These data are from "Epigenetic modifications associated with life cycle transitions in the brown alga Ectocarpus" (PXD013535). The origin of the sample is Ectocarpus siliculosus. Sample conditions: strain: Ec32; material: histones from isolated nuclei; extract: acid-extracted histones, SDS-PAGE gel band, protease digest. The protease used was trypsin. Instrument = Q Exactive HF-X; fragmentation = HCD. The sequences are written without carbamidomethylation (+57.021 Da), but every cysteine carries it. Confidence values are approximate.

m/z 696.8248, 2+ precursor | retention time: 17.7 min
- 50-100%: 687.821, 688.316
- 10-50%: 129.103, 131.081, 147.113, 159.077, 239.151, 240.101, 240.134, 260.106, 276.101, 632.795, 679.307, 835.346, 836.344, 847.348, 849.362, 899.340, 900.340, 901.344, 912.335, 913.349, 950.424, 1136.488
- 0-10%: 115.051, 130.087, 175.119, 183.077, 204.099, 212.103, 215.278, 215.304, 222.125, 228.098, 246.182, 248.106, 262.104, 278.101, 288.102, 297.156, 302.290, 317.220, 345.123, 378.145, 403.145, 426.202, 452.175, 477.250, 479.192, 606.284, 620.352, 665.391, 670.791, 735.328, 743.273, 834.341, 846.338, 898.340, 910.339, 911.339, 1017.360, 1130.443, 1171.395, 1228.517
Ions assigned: 688.316 [prec-NH3^2] | 687.821 [prec-H2O^2] | 129.103 [y1-H2O] | 1136.488 [y10] | 239.151 [b2-H2O] | 240.134 [b2-NH3] | 147.113 [y1] | 950.424 [y8] | 849.362 [y7] | 632.795 [y11^2] | 246.182 [y2] | 477.250 [y4] | 130.087 [y1-NH3] | 606.284 [y5] | 426.202 [b4-NH3] | 735.328 [y6] | 1228.517 [b11-H2O] | 297.156 [b3-NH3] | 317.220 [y3] | 1130.443 [b10-NH3]
Peptide matches:
1) QKGETNEECAVK (confidence 99%)
Chemical formula: C55H93N17O23S | Calculated mass: 1391.6351 Da | Error: -0.0 ppm | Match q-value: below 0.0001 | Taxon: Ectocarpus siliculosus | Precursor neutral mass: 1391.635 Da | Stretches of unproven order: G3-E4